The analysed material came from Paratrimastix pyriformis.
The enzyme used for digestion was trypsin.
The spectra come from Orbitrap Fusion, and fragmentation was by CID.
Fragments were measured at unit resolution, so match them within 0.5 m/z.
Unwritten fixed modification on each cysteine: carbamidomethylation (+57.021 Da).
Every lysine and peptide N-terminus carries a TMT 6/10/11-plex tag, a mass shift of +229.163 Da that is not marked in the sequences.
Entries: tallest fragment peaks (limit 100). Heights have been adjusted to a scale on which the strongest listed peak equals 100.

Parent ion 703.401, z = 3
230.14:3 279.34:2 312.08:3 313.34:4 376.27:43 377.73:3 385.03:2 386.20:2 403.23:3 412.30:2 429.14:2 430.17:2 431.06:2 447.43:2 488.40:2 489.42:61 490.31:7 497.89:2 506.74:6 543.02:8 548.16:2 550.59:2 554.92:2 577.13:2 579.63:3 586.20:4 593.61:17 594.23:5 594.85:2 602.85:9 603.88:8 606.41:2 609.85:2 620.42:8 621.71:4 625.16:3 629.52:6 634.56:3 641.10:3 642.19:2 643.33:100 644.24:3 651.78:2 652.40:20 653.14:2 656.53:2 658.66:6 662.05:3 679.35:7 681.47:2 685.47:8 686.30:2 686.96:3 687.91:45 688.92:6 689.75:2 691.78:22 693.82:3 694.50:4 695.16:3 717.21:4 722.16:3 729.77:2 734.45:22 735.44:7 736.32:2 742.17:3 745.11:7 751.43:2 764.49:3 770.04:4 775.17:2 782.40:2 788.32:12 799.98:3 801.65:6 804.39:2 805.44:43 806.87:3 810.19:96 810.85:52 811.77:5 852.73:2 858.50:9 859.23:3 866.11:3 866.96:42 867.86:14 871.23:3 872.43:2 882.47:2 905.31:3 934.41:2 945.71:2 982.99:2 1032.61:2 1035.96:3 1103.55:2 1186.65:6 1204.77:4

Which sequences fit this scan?
SLLDLTCATVANMLK, probability 99%

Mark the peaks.
376.27 [y1+]; 412.30 [b2-H2O+]; 489.42 [y2+]; 490.31 [y2+ M+1]; 602.85 [b9++]; 620.42 [y3+]; 643.33 [b10-H2O++]; 652.40 [b10++]; 687.91 [b11++]; 734.45 [y4+]; 735.44 [y4+ M+1]; 805.44 [y5+]; 810.19 [b13++]; 866.96 [b14++]; 1032.61 [b7+]; 1103.55 [b8+]; 1186.65 [b9-H2O+]; 1204.77 [b9+]